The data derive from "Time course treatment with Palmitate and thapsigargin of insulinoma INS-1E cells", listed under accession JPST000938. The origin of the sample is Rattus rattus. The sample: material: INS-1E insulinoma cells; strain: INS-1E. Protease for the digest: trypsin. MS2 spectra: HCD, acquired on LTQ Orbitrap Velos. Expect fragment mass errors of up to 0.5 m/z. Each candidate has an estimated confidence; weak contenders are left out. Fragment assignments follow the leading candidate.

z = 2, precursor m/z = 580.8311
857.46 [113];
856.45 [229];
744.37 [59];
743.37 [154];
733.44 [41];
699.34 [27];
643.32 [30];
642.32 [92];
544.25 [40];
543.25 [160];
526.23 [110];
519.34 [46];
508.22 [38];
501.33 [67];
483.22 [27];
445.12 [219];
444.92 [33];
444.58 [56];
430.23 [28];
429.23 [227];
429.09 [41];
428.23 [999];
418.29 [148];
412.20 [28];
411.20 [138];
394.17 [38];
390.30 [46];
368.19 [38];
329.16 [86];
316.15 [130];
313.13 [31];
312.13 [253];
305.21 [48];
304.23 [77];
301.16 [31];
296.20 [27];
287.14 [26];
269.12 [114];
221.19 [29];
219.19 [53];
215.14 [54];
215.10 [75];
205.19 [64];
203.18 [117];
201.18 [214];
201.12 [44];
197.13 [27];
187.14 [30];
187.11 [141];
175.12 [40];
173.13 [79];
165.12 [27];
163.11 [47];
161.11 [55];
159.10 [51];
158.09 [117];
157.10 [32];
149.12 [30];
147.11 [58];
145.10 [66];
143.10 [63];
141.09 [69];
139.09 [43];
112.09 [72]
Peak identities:
- 175.12: y1 +R
- 304.23: y2 +E
- 157.10: y1-18
- 158.09: y1-17
- 287.14: y2-17
- 390.30: a1
- 418.29: b1 or y3
- 743.37: y6 or b4
Proposed sequence: (itraq8)-IDPINER
Reliability: 0.40
Also possible: (itraq8)-LVENPER (prob. 0.20); (itraq8)-LEVNPER (prob. 0.10); (itraq8)-LSPETGPR (prob. 0.05)
Different peptides fit this precursor.
Measured neutral mass: 1159.648 Da